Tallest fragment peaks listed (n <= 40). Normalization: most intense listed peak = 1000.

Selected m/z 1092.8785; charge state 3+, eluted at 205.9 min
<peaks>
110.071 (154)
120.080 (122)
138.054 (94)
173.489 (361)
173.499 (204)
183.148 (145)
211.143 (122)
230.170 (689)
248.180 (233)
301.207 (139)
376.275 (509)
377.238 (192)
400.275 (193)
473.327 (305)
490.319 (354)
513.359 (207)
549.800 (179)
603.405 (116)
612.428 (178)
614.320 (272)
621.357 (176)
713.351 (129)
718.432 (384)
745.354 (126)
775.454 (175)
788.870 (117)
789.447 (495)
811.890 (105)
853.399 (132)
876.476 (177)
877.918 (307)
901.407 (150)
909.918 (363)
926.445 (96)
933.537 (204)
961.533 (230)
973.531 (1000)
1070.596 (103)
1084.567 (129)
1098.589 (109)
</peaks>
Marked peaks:
110.071: imm H
120.080: imm F
183.148: int. PL-CO
211.143: int. PL
230.170: intact tag
376.275: y1
377.238: b1
490.319: b2
549.800: b7++
603.405: b3
614.320: b8++
621.357: y3
718.432: b4
745.354: b10++
775.454: b5
788.870: b11++
789.447: y5
876.476: y6
901.407: b13-NH3++
909.918: b13++
933.537: a6
961.533: b6
973.531: y7
1070.596: a7
1084.567: y8-NH3
1098.589: b7
Likeliest peptide: [TMT6plex]-FIIDGWHEM[Oxidation]DSQNPLFQPSPAMNK[TMT6plex], probability 99%
Modified residues: a TMT 6/10/11-plex tag on the N-terminus, oxidation on M9 and a TMT 6/10/11-plex tag on K24 | Elemental formula: C142[13C]8H224N34[15N]2O42S2 | Share of listed intensity explained: 72% | Bonds covered: 16 of 23 | Protein: Hydroxyacyl-coenzyme A dehydrogenase, mitochondrial (HADH, P00348) | Position in protein: 272-295 | Species: Sus scrofa | Neutral mass: 3275.614 Da

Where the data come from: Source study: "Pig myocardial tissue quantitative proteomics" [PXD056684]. The sample is from Sus scrofa domesticus. The sample: strain: Large White; material: myocardial tissue. Digestion protease: trypsin. Instrument used: Orbitrap Fusion. Fragmentation used: HCD.